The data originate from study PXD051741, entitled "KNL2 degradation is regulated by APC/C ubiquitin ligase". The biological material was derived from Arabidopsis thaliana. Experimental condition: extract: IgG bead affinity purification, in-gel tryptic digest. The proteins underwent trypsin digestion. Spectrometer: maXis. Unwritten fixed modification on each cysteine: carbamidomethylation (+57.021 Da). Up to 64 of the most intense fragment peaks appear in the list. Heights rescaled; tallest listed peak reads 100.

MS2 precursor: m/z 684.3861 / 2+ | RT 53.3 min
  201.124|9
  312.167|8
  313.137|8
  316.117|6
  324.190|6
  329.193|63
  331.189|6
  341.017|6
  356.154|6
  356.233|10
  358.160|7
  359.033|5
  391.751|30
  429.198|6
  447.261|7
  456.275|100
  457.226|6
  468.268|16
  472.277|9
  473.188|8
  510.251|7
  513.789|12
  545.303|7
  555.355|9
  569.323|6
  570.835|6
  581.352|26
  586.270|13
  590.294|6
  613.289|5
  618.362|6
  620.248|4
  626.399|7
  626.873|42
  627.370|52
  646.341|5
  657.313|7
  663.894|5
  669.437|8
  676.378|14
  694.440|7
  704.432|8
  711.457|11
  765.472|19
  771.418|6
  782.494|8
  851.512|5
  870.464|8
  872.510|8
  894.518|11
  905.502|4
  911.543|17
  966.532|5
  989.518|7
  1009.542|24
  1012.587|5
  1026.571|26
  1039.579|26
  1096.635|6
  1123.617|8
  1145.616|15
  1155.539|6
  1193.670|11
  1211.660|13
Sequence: DLLDEALLRPGR
Estimated probability: 99%
Alternative assignments: none in contention
Mods: none
Elemental formula: C59H102N18O19
Precursor error: +0.6 ppm
Cleavages seen: 7 of 11
Residues whose order the peaks leave open: L7-R9, P10-G11
Peak labels: 201.124 (a2); 312.167 (y3-NH3); 324.190 (b3-H2O); 329.193 (y3); 356.233 (y6^2); 358.160 (int LDE); 391.751 (y7^2); 429.198 (int LDEA); 447.261 (y8-H2O^2); 456.275 (y8^2); 457.226 (b4); 468.268 (y4-NH3); 513.789 (y9^2); 581.352 (y5-NH3); 586.270 (b5); 618.362 (y11-NH3^2); 626.873 (y11^2); 627.370 (y11^2 isotope); 657.313 (b6); 694.440 (y6-NH3); 711.457 (y6); 765.472 (y7-NH3); 782.494 (y7); 894.518 (y8-NH3); 911.543 (y8); 1009.542 (y9-NH3); 1026.571 (y9); 1039.579 (b9); 1193.670 (b11)